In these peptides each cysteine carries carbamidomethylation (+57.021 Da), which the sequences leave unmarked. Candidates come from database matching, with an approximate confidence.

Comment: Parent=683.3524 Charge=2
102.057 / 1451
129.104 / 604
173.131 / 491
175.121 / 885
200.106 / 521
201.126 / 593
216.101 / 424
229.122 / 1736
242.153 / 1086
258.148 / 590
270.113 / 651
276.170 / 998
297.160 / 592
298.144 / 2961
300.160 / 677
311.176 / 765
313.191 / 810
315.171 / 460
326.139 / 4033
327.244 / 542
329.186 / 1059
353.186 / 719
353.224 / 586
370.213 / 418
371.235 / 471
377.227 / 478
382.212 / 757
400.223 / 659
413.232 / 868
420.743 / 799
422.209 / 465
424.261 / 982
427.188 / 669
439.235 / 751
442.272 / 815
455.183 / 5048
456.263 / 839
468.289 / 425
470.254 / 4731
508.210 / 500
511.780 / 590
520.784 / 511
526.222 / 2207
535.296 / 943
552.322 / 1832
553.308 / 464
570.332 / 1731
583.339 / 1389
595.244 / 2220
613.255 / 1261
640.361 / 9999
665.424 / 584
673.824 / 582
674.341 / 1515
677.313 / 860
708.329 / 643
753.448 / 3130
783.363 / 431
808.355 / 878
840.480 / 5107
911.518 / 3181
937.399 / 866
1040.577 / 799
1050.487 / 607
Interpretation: [-17.0265]-QDVEASIGIGHTR, probability 99%
PTMs: cyclisation to pyroglutamate on the N-terminus
Molecular formula: C57H92N18O21
Explained intensity: 73%
Assignments: 102.057 Imm-E; 173.131 internal SI-CO; 175.121 y(1); 201.126 internal SI; 229.122 internal VE; 258.148 internal SIG; 276.170 y(2); 298.144 a(3); 300.160 internal VEA; 326.139 b(3); 329.186 internal ASIG; 371.235 internal SIGI; 377.227 y(7)²⁺; 413.232 y(3); 420.743 y(8)²⁺; 427.188 a(4); 455.183 b(4); 456.263 y(9)²⁺; 470.254 y(4); 508.210 b(5)-H2O; 511.780 y(10)-H2O²⁺; 520.784 y(10)²⁺; 526.222 b(5); 583.339 y(5); 595.244 b(6)-H2O; 613.255 b(6); 640.361 y(6); 674.341 parent-H2O²⁺; 708.329 b(7)-H2O; 753.448 y(7); 783.363 b(8); 840.480 y(8); 911.518 y(9)

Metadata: Conditions of this sample: material: bacterial cells; medium: meat simulation medium; time: exponential growth phase. Protein cleavage by trypsin. Mass spectrometer: Q Exactive HF-X. Fragmentation method: HCD.